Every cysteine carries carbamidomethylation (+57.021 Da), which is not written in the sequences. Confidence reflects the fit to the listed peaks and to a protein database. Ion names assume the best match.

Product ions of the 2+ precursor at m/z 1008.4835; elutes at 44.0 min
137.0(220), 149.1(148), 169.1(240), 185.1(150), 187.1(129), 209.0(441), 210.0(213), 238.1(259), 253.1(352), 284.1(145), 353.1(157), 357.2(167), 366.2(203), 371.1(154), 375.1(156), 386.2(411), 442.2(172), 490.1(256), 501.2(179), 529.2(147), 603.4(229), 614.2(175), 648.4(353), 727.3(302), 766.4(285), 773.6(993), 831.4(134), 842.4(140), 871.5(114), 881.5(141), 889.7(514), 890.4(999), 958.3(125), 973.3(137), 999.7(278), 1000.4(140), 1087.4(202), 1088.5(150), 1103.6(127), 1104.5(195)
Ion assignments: 185.1 = y_1, 238.1 = b_2, 357.2 = b_3-18, 375.1 = b_3, 386.2 = y_3, 490.1 = b_4, 501.2 = y_4, 603.4 = b_5, 614.2 = y_5, 727.3 = y_6, 766.4 = b_6, 842.4 = y_7, 890.4 = y_14^2, 973.3 = y_8, 999.7 = prec-18^2, 1087.4 = y_9, 1088.5 = y_9+i
Best match: TK[Label:13C(6)15N(2)]HDLYYNMDILDSNR[Label:13C(6)15N(4)] - 0.99
PTMs: a heavy SILAC label on K2 and a heavy SILAC label on R16; Calculated mass: 2014.9537 Da; Precursor error: -0.6 ppm; Cleavages seen: 13 of 15; Protein's organism: Saccharomyces cerevisiae; Neutral mass: 2014.952 Da

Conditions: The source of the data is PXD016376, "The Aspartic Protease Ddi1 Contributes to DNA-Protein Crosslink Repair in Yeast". Species: Saccharomyces cerevisiae. Conditions of this sample: material: chromatin fraction. Protease for the digest: trypsin. Note that the data were acquired on Orbitrap Fusion with HCD fragmentation. Fragment masses are of low resolution, good to about 0.5 m/z.